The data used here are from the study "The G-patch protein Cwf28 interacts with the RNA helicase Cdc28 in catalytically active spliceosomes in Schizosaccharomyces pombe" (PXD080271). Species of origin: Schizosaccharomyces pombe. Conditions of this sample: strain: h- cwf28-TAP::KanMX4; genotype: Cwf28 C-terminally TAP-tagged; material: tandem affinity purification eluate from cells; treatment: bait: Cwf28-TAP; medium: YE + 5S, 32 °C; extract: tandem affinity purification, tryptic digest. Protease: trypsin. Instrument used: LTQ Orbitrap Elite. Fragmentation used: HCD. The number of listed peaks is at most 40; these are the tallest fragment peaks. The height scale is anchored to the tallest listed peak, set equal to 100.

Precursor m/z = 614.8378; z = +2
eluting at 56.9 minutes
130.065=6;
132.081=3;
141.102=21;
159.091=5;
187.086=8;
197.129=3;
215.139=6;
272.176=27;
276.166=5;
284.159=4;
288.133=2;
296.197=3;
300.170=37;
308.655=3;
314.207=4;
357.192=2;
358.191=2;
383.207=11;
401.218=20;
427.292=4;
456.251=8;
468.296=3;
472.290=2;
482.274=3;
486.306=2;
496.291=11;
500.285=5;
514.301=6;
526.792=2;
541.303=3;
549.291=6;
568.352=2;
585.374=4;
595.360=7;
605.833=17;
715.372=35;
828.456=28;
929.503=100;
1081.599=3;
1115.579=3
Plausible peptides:
  LWTLVPNETR - 0.99
PTMs: none
Elemental formula: C56H89N15O16
Precursor mass error: -0.1 ppm
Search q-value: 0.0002
Protein match: Large ribosomal subunit protein uL15B (rpl2801, P57728)
Residues: 78-87
Taxon: Schizosaccharomyces pombe
Stretches of unproven order: P6-E8, T9-R10
Peak annotations:
130.065=6 ?;
132.081=3 ?;
141.102=21 ?;
159.091=5 imm(W);
187.086=8 ?;
197.129=3 int VP;
215.139=6 int TL;
272.176=27 a2+;
276.166=5 y2+;
284.159=4 ?;
288.133=2 int WT;
296.197=3 int TLV-H2O;
300.170=37 b2+;
308.655=3 y5++;
314.207=4 int TLV;
357.192=2 ?;
358.191=2 y6++;
383.207=11 b3-H2O+;
401.218=20 b3+;
427.292=4 ?;
456.251=8 y8-H2O++;
468.296=3 ?;
472.290=2 ?;
482.274=3 ?;
486.306=2 a4+;
496.291=11 b4-H2O+;
500.285=5 int WTLV;
514.301=6 b4+;
526.792=2 ?;
541.303=3 ?;
549.291=6 y9-H2O++;
568.352=2 ?;
585.374=4 ?;
595.360=7 b5-H2O+;
605.833=17 precursor-H2O++;
715.372=35 y6+;
828.456=28 y7+;
929.503=100 y8+;
1081.599=3 ?;
1115.579=3 y9+